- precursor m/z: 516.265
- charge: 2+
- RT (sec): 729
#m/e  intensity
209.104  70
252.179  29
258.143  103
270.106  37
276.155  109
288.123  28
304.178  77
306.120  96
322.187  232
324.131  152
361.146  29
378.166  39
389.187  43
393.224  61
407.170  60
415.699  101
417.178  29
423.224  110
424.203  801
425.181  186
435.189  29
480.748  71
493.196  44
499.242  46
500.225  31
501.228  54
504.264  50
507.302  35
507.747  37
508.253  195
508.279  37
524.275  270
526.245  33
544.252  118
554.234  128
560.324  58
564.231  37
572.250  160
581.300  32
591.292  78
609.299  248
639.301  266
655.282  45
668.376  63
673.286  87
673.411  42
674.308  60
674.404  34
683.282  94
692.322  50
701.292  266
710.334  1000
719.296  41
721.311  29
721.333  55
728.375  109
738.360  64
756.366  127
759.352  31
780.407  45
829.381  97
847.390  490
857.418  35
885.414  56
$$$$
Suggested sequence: AIHADTFEK (confidence 0.99)
Matched intensity: 71%
Cleavages seen: 8 of 8
Order taken from the database: none
Peak annotations: y2 276.155, y3 423.224, y4 524.275, y5 639.301, y6 710.334, y7 847.390, y7++ 424.203, y8++ 480.748, b3 322.187, b4 393.224, b5 508.253, b6 609.299, b7 756.366, b8 885.414, y2-H2O 258.143, y6-H2O 692.322, y7-H2O 829.381, b3-H2O 304.178, b6-H2O 591.292, b7-H2O 738.360, a7 728.375, a8 857.418, p-NH3++ 507.747, internal HA 209.104, internal HAD 324.131, internal TFE 378.166, internal HADT 425.181, internal ADTF 435.189, internal DTFE 493.196

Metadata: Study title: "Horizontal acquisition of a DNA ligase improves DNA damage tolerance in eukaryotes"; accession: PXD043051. The sample comes from Adineta vaga. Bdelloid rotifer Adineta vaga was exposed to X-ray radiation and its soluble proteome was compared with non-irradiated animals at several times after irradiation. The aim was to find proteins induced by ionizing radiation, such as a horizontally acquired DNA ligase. The digest was prepared with trypsin. Which instrument? timsTOF Pro.